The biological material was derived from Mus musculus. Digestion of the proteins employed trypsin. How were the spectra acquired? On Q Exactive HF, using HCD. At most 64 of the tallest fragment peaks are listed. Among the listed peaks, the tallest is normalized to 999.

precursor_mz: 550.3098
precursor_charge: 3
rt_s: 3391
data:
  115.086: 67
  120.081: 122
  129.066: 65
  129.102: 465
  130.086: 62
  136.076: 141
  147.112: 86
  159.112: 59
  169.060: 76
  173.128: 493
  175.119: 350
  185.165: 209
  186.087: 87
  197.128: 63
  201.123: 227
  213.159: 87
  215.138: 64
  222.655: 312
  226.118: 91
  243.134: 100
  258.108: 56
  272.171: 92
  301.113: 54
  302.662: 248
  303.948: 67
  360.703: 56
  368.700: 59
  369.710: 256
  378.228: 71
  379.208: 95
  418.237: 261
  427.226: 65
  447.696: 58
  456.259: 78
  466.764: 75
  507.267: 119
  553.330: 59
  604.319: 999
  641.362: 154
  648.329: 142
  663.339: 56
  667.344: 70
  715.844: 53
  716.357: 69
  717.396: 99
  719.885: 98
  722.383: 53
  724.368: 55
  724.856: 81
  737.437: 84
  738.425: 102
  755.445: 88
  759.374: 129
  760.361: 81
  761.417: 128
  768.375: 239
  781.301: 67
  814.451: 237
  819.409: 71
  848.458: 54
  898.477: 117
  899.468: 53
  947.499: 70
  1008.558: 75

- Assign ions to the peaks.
  y1 +R 175.119, y3 +FG 379.208, y4 +Q 507.267, y5 +P 604.319, y5 2+ 302.662, y6 +L 717.396, y7 +P 814.451, y8 2+ +P 456.259, y9 +P 1008.558, b2 +GQ 186.087, b3 +D 301.113, b6 +IKV 641.362, b7 2+ +P 369.710, b8 2+ +P 418.237, b9 2+ +P 466.764, b2-NH3 169.060, b7-H2O 2+ 360.703, int(VP) 197.128, int(PQ) 226.118, imm. F 120.081

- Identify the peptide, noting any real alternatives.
  GQDIKVPPPLPQFGR [99%]